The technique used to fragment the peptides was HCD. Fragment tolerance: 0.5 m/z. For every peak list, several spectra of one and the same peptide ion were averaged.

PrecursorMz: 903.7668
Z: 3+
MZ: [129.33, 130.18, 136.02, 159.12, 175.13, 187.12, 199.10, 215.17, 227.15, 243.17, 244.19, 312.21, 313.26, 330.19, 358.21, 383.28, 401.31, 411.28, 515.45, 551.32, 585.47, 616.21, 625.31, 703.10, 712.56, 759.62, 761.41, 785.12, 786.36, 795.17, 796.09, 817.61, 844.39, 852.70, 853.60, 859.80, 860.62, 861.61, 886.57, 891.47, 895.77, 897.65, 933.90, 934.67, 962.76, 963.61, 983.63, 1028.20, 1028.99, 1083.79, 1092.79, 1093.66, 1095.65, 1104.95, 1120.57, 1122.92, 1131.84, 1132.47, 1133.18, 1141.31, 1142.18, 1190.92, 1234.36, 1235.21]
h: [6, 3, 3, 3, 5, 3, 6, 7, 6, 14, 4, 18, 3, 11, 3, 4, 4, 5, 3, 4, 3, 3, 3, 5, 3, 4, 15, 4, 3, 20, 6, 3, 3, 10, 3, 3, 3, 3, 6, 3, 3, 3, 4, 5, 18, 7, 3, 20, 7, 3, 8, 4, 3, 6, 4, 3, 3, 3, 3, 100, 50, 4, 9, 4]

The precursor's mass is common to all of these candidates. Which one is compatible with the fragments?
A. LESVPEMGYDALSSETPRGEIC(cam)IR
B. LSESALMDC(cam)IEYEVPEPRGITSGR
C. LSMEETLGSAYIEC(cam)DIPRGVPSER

Best fit: A

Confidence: firm, 99%
Annotation: 136.02 is imm Y, 175.13 is y1, 243.17 is b2, 312.21 is b3-H2O, 330.19 is b3, 411.28 is b4-H2O, 703.10 is y12(2+), 759.62 is y13(2+), 761.41 is y20(3+), 795.17 is y14(2+), 852.70 is y15(2+), 933.90 is y16(2+), 962.76 is y17(2+), 1028.20 is y18(2+), 1092.79 is y19(2+), 1141.31 is y20(2+), 1234.36 is y22(2+)